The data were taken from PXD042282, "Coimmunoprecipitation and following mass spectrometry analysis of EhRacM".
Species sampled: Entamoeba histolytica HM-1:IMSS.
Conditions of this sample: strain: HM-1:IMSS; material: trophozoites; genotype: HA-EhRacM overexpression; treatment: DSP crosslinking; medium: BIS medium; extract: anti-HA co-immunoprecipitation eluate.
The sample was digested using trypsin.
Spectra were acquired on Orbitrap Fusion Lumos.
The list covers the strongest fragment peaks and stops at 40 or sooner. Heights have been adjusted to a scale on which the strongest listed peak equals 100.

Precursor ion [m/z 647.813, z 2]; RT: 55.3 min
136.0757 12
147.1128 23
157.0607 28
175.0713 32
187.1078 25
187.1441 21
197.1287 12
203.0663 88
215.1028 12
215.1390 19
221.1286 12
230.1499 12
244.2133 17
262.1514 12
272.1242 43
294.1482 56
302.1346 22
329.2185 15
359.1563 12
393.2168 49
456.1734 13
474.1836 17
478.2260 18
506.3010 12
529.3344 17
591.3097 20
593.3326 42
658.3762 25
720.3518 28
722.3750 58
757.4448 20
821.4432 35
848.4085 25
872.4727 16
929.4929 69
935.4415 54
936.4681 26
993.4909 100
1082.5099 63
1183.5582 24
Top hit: SDVGDVESIVM[Oxidation]K, secure, 99%
Formula: C53H91N13O22S; Share of listed intensity explained: 70%; Bonds covered: 10 of 11; Order not shown by the fragments: S1-D2
Ion assignments:
136.0757 12 ?
147.1128 23 y1
157.0607 28 ?
175.0713 32 a2
187.1078 25 DV-28 internal
187.1441 21 ?
197.1287 12 ?
203.0663 88 b2
215.1028 12 DV internal
215.1390 19 ?
221.1286 12 ?
230.1499 12 y2-64
244.2133 17 ?
262.1514 12 ?
272.1242 43 DVG internal
294.1482 56 y2
302.1346 22 b3
329.2185 15 y3-64
359.1563 12 b4
393.2168 49 y3
456.1734 13 b5-18
474.1836 17 b5
478.2260 18 ?
506.3010 12 y4
529.3344 17 y5-64
591.3097 20 ?
593.3326 42 y5
658.3762 25 y6-64
720.3518 28 ?
722.3750 58 y6
757.4448 20 y7-64
821.4432 35 y7
848.4085 25 ?
872.4727 16 y8-64
929.4929 69 y9-64
935.4415 54 ?
936.4681 26 y8
993.4909 100 y9
1082.5099 63 ?
1183.5582 24 ?